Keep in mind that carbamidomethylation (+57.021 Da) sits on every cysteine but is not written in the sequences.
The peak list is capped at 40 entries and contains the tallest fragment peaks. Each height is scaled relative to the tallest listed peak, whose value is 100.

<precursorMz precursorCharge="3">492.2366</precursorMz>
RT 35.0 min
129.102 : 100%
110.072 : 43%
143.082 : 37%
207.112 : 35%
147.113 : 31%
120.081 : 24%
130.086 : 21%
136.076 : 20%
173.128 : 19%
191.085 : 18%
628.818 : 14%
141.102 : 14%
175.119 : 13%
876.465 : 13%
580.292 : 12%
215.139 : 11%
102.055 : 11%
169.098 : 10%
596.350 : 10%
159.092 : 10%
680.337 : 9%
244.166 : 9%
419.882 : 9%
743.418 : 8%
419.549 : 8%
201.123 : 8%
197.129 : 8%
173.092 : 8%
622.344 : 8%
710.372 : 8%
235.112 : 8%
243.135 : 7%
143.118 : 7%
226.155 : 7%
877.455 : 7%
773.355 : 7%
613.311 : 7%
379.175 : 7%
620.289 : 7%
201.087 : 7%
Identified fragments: {"129.102": "y(1)-18", "110.072": "imm. H", "147.113": "y(1)", "120.081": "imm. F", "130.086": "y(1)-17", "191.085": "a(2)", "628.818": "y(11)^2", "580.292": "y(10)^2", "102.055": "imm. E", "419.882": "y(11)^3 13C", "419.549": "y(11)^3", "173.092": "y(3)-17^2", "622.344": "y(5)"}
Candidates, best first:
- SMPAEEAHFINTK (0.90)
PTMs: none; Elemental formula: C64H99N17O21S; Theoretical neutral mass: 1473.6922 Da; Bond coverage: 4 of 12; Protein match: Obscurin (Obscn, A2AAJ9); Taxon: Mus musculus; Neutral mass: 1473.688 Da; Stretches of unproven order: S1-M2, A4-H8, F9-T12

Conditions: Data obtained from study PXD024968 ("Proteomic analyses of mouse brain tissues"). The origin of the sample is Mus musculus. Protein digestion was performed with trypsin. These are HCD spectra acquired on Q Exactive HF.